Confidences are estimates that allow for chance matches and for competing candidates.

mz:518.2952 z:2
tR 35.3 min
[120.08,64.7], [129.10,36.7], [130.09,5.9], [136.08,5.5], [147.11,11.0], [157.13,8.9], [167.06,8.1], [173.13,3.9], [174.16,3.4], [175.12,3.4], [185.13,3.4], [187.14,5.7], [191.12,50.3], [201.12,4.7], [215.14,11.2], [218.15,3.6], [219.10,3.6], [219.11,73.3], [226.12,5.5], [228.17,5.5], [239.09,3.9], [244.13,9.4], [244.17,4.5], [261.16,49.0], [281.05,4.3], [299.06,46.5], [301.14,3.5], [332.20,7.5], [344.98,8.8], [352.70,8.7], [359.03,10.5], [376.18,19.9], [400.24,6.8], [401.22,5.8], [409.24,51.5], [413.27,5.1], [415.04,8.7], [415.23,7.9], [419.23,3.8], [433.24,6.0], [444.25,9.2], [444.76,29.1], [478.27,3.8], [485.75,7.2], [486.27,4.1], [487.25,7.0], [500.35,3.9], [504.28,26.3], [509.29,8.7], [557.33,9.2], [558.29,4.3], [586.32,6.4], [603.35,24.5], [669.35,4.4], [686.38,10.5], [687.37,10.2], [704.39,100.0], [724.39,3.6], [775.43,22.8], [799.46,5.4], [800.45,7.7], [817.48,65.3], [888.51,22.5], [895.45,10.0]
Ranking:
* FAITVKDNK (near certain, 99%)
Formula: C47H78N12O14; Error: -0.2 ppm; Bonds covered: 8 of 8; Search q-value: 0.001; Observed mass: 1034.576 Da; Order not shown by the fragments: none
Fragment annotation:
[120.08,64.7] = immonium F, [129.10,36.7] = y1-H2O+, [130.09,5.9] = y1-NH3+, [136.08,5.5] = ?, [147.11,11.0] = y1+, [157.13,8.9] = int(AI-CO), [167.06,8.1] = ?, [173.13,3.9] = int(TV-CO), [174.16,3.4] = ?, [175.12,3.4] = ?, [185.13,3.4] = int(AI), [187.14,5.7] = int(IT-CO), [191.12,50.3] = a2+, [201.12,4.7] = int(TV), [215.14,11.2] = int(IT), [218.15,3.6] = ?, [219.10,3.6] = ?, [219.11,73.3] = b2+, [226.12,5.5] = ?, [228.17,5.5] = int(VK), [239.09,3.9] = ?, [244.13,9.4] = y2-NH3+, [244.17,4.5] = ?, [261.16,49.0] = y2+, [281.05,4.3] = ?, [299.06,46.5] = ?, [301.14,3.5] = ?, [332.20,7.5] = b3+, [344.98,8.8] = ?, [352.70,8.7] = y6++, [359.03,10.5] = ?, [376.18,19.9] = y3+, [400.24,6.8] = y7-H2O++, [401.22,5.8] = ?, [409.24,51.5] = y7++, [413.27,5.1] = ?, [415.04,8.7] = ?, [415.23,7.9] = b4-H2O+, [419.23,3.8] = ?, [433.24,6.0] = b4+, [444.25,9.2] = int(TVKD), [444.76,29.1] = y8++, [478.27,3.8] = ?, [485.75,7.2] = ?, [486.27,4.1] = y4-H2O+, [487.25,7.0] = y4-NH3+, [500.35,3.9] = ?, [504.28,26.3] = y4+, [509.29,8.7] = parent-H2O++, [557.33,9.2] = ?, [558.29,4.3] = ?, [586.32,6.4] = y5-NH3+, [603.35,24.5] = y5+, [669.35,4.4] = ?, [686.38,10.5] = y6-H2O+, [687.37,10.2] = y6-NH3+, [704.39,100.0] = y6+, [724.39,3.6] = ?, [775.43,22.8] = b7+, [799.46,5.4] = y7-H2O+, [800.45,7.7] = y7-NH3+, [817.48,65.3] = y7+, [888.51,22.5] = y8+, [895.45,10.0] = ?

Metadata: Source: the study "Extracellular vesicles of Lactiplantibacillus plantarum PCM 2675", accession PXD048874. Conditions of this sample: organism: Lactiplantibacillus plantarum; strain: PCM 2675; material: extracellular vesicles; medium: MRS agar. Peptides were generated by digestion with trypsin. Which instrument? Q Exactive HF.